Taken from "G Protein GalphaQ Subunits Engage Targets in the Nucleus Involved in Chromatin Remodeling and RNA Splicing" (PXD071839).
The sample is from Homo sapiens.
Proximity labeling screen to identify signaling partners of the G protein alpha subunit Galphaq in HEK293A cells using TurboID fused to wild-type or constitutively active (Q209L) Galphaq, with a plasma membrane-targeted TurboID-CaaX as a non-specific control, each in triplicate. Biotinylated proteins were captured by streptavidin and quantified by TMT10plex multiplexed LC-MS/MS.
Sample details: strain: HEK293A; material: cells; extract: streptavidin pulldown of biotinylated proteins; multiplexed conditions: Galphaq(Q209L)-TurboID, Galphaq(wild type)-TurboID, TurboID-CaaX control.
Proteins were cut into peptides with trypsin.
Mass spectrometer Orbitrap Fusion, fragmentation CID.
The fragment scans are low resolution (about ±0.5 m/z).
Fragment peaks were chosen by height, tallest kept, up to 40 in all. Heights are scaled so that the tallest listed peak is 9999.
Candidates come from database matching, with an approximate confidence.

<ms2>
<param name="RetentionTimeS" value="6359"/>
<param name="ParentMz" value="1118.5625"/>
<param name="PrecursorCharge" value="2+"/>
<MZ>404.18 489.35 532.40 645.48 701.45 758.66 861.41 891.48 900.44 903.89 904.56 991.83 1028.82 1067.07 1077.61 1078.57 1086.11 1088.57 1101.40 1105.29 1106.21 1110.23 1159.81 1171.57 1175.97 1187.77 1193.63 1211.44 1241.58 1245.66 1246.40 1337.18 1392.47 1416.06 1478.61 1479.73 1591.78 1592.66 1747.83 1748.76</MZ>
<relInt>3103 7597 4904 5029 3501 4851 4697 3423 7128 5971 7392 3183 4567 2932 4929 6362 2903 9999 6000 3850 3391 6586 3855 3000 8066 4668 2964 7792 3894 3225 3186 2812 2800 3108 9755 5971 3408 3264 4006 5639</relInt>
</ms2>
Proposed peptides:
1. [+304.2071]-VQLLGSQESEC[+57.0215]PDSVQR [99%]
Formula: C86[13C]7H155N25[15N]2O34S | Calculated mass: 2235.1126 Da | Matched intensity: 36% | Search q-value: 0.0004 | Protein match: Protein phosphatase 1 regulatory subunit 15B (PPP1R15B, Q5SWA1) | Organism: Homo sapiens | Measured neutral mass: 2235.110 Da | Residues whose order the peaks leave open: G5-E8, S9-E10, P12-D13, S14-R17
Peak annotations: 404.18 -> b1, 489.35 -> y4, 532.40 -> b2, 645.48 -> b3, 701.45 -> y6, 758.66 -> b4, 861.41 -> y7, 1077.61 -> y9, 1159.81 -> b8, 1478.61 -> y13, 1479.73 -> y13 isotope, 1591.78 -> y14, 1592.66 -> y14 isotope, 1747.83 -> b13